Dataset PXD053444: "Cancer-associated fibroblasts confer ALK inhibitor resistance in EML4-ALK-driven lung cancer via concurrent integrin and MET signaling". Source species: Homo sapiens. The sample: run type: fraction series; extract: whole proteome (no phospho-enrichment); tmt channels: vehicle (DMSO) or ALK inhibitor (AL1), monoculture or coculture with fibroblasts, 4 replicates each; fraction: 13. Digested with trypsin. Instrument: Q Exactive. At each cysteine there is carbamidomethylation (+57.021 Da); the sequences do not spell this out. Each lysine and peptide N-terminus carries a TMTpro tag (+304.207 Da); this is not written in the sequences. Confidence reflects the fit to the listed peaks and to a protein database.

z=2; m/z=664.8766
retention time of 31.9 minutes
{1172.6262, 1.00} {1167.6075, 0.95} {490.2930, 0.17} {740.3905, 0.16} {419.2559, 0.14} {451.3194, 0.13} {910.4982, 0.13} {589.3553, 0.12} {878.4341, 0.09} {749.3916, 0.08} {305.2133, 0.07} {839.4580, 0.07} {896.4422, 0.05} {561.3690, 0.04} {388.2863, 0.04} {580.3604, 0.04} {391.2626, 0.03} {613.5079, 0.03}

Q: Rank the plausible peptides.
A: GGAVCEK (confident)

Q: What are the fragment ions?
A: y_1 = 451.3194 | y_2 = 580.3604 | y_3 = 740.3905 | y_4 = 839.4580 | y_5 = 910.4982 | b_2 = 419.2559 | b_3 = 490.2930 | b_4 = 589.3553 | b_5 = 749.3916 | b_6 = 878.4341 | a_2 = 391.2626 | a_4 = 561.3690 | tag ion = 305.2133

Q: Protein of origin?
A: Agrin (AGRN, O00468), residues 1362 to 1368.

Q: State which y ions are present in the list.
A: y1, y2, y3, y4 and y5.